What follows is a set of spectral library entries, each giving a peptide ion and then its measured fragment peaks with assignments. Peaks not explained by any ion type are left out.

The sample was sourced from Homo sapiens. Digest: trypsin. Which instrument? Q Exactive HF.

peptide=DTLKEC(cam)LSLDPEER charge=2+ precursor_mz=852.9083
175.118	16	y1
217.081	9	b2
242.187	8	internal-LK
290.077	7	internal-EC(cam)
304.160	16	y2
312.155	12	b3-H2O
530.257	100	y4
587.298	9	b5
845.400	17	y7
1247.546	30	y10
P(correct): 99%

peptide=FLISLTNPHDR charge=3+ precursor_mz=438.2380
110.072	5	Imm-H
120.081	100	Imm-F
173.129	31	internal-IS-CO
175.119	17	y1
183.112	3	internal-IS-H2O
201.123	17	internal-IS
215.141	3	internal-LT
233.165	60	a2
261.159	18	b2
262.633	5	y4++
370.176	5	y6++
427.205	4	y3
507.233	3	y4-NH3
524.257	39	y4
638.301	12	y5
739.348	26	y6
852.431	5	y7
939.464	16	y8
P(correct): 99%

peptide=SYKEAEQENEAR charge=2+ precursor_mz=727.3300
102.055	25	Imm-E
136.075	20	Imm-Y
175.120	28	y1
223.108	61	a2
246.156	28	y2
489.236	19	y4
508.238	23	b4
602.280	25	y10++
746.339	30	y6
875.381	31	y7
946.416	87	y8
1075.452	100	y9
P(correct): 99%

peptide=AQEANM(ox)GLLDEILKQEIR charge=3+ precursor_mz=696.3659
175.119	31	y1
183.076	87	b2-NH3
200.103	100	b2
288.204	64	y2
545.304	60	y4
628.865	19	y10++
673.400	56	y5
786.480	31	y6
844.456	18	y14++
1028.601	25	y8
1143.629	54	y9
1256.715	27	y10
P(correct): 99%